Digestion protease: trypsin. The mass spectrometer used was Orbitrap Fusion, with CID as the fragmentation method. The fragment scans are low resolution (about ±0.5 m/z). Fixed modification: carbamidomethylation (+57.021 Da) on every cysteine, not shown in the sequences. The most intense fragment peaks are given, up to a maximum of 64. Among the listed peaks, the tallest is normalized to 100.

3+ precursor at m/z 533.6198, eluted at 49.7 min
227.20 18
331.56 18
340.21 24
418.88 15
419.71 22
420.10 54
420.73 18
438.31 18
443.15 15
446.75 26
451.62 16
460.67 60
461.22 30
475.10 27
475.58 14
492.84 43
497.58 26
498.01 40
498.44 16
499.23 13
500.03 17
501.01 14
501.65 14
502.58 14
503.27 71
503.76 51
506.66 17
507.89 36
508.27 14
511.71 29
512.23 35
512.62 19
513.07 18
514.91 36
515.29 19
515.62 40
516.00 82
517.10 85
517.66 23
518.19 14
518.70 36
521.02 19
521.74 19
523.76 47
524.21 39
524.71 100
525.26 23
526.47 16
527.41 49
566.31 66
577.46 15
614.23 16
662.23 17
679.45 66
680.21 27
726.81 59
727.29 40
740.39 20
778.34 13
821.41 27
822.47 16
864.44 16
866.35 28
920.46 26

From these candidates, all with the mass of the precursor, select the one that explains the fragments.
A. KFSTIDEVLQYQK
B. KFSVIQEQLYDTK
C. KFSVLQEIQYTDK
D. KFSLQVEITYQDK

Final answer: A, KFSTIDEVLQYQK. Ion matches (b and y): 13 for A, 4 for B, 4 for C and 4 for D.

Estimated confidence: 0.99
Explained peaks: y3 at 438.31 | b8^2 at 460.67 | y8^2 at 512.23 | b9^2 at 517.10 | y4 at 566.31 | b5 at 577.46 | y5 at 679.45 | b12^2 at 726.81 | y6 at 778.34 | b7 at 821.41 | b7+i at 822.47 | b8 at 920.46